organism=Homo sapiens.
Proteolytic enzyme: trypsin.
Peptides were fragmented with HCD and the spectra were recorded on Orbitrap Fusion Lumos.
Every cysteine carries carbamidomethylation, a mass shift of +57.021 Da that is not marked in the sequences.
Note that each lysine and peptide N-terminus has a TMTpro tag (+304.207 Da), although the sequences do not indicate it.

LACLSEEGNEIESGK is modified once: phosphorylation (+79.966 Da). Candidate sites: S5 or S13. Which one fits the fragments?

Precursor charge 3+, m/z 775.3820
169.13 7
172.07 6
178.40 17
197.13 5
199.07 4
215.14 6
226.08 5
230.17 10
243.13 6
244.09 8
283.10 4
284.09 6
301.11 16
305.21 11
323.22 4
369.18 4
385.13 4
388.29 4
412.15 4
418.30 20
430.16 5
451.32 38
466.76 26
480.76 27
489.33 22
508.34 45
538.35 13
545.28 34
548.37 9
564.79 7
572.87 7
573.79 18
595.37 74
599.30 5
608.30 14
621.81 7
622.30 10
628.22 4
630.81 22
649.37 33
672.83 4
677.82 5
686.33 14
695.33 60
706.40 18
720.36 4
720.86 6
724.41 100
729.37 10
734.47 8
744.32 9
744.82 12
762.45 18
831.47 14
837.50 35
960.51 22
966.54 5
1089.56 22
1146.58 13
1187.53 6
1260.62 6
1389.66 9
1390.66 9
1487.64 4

The observation of y3 at 595.37, y4 at 724.41 and y5 at 837.50 is consistent with S5 and inconsistent with S13. Assigned site S5: LACLS(ph)EEGNEIESGK.

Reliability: confident
Fragment annotation: {"internal GN": 172.07, "internal EI-CO": 215.14, "internal NE-H2O": 226.08, "internal EI": 243.13, "internal NE": 244.09, "internal EGN-H2O": 283.10, "internal EGN": 301.11, "cleaved tag": 305.21, "b1": 418.30, "internal EEGN": 430.16, "y1": 451.32, "b2": 489.33, "y2": 508.34, "y3": 595.37, "b3": 649.37, "y4-H2O": 706.40, "y4": 724.41, "b4": 762.45, "b5-H3PO4": 831.47, "y5": 837.50, "b6-H3PO4": 960.51, "y6": 966.54, "b7-H3PO4": 1089.56, "b8-H3PO4": 1146.58, "b7": 1187.53, "b9-H3PO4": 1260.62, "b10-H3PO4": 1389.66, "b10-H3PO4 M+1": 1390.66, "b10": 1487.64}